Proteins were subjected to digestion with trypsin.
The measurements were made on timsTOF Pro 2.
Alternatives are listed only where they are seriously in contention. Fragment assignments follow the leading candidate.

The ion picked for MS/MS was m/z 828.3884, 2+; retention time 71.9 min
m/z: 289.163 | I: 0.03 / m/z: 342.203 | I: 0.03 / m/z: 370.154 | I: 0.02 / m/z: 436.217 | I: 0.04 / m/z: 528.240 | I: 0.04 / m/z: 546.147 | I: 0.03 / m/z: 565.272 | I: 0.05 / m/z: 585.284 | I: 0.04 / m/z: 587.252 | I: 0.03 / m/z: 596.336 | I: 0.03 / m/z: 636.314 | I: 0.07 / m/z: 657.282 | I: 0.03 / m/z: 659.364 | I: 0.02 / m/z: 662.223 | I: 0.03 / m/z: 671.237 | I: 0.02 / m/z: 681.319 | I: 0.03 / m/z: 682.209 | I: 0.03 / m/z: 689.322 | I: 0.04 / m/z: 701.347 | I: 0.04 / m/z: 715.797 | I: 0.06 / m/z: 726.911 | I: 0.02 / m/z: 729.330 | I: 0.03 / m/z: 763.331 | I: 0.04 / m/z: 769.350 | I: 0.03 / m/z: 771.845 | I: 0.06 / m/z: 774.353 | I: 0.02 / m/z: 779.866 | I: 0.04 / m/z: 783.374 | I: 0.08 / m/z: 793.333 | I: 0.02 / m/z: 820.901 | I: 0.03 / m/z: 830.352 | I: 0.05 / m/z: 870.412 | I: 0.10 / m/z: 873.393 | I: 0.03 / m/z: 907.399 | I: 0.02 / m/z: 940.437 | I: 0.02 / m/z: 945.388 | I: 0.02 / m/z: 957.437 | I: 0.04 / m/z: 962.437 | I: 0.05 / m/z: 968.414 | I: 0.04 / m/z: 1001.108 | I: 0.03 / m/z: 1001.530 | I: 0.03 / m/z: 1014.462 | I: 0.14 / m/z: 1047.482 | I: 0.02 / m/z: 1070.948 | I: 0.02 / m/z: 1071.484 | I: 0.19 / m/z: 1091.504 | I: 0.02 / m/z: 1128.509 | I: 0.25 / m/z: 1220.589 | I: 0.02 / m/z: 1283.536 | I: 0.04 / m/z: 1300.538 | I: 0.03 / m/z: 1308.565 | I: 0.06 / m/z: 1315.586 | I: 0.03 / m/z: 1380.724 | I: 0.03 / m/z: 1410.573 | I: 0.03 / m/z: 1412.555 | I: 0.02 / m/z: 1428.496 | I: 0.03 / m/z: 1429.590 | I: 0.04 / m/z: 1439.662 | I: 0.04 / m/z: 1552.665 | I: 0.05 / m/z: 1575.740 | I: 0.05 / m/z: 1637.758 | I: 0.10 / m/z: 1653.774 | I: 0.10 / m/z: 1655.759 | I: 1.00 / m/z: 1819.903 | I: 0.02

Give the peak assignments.
289.163,y3
342.203,b3
565.272,y5
585.284,b6
636.314,y6
681.319,b8-H2O
763.331,y16-NH3(2+)
771.845,y16(2+)
783.374,y7
870.412,y8
873.393,b10
957.437,y9
1014.462,y10
1071.484,y11
1091.504,b12
1128.509,y12
1412.555,y15-NH3
1429.590,y15
1655.759,precursor

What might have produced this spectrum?
LLDGEGGGSSFAEFGGR
Confidence: very high